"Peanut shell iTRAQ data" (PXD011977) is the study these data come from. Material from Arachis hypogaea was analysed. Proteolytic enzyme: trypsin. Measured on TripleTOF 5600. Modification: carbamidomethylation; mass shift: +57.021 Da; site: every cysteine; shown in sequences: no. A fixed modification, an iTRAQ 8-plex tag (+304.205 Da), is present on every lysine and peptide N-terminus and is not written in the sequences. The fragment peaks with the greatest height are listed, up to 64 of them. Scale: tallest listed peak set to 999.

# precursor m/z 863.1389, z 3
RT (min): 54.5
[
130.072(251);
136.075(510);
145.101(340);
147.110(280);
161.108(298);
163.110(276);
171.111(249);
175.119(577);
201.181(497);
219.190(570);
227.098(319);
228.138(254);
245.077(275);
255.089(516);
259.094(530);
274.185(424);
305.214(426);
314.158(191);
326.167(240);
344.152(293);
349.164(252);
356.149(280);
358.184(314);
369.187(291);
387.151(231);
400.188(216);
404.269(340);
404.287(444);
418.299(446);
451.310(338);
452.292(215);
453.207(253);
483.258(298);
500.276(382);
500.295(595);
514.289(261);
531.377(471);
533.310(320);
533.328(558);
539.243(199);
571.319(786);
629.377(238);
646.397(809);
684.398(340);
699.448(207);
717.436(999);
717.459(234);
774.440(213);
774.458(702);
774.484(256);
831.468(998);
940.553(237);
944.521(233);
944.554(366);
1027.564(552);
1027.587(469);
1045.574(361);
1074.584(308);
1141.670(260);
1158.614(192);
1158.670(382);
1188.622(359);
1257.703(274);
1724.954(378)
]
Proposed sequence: VEIAGPSSLVAADEIFLAPEVR [0.99]
Mods: only the fixed ones
Molecular formula: C110[13C]7H191N28[15N]O36
Calculated monoisotopic mass: 2586.4212 Da
Precursor error: -10.2 ppm
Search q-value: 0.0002
Measured neutral mass: 2586.395 Da
Labelled peaks: 717.436 b(4); 831.468 y(7); 646.397 b(3); 571.319 y(5); 774.458 b(5); 175.119 y(1); 533.328 b(2); 1027.564 b(8)-H2O; 404.287 b(1); 274.185 y(2); 1158.670 b(9); 500.276 y(4); 944.554 y(8); 1045.574 b(8); 1188.622 y(10); 684.398 y(6); 483.258 y(4)-NH3; 245.077 internal-DE; 171.111 internal-VA; 326.167 internal-PEV; 940.553 b(7)-H2O; 387.151 internal-AADE; 699.448 b(4)-H2O